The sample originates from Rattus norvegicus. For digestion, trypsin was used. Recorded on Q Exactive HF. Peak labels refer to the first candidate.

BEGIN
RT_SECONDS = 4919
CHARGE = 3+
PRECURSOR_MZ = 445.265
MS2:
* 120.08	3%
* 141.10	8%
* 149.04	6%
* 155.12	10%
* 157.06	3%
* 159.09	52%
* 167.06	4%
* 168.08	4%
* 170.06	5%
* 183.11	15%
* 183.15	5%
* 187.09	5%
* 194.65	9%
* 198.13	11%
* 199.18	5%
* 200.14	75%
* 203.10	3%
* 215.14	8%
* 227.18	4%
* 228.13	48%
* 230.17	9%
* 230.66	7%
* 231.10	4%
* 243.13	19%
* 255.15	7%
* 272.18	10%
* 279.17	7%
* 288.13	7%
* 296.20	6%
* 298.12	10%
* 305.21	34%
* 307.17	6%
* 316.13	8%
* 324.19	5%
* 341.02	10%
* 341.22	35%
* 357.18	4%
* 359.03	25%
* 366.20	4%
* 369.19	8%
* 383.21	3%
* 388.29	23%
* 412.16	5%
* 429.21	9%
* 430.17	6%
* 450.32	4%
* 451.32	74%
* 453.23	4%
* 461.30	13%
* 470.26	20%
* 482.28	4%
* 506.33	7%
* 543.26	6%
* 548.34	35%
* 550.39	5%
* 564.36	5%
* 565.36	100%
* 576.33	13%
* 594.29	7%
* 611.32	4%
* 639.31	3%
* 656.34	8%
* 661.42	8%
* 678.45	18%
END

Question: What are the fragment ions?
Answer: y1 +K[TMTpro] 451.32, y2 +N 565.36, y3 +L 678.45, b2 +NL 228.13, b3 +I 341.22, b4 +E 470.26, b5 +W 656.34, y2-NH3 548.34, y3-NH3 661.42, b3-NH3 324.19, b4-NH3 453.23, b5-NH3 639.31, a2 200.14, internal-LI-CO 199.18, internal-IE-CO 215.14, internal-LI 227.18, internal-IE 243.13, internal-EW-CO 288.13, internal-EW-H2O 298.12, internal-EW 316.13, internal-IEW 429.21, internal-EWLN 543.26, imm(W) 159.09, intact tag 305.21

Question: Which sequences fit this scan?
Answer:
1. NLIEWLNK[TMTpro], probability 99%

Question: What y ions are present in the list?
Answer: y1, y2 and y3.

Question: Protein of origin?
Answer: Carboxymethylenebutenolidase homolog (Cmbl, Q7TP52), residues 236 to 243.

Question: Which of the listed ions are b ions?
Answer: b2, b3, b4 and b5.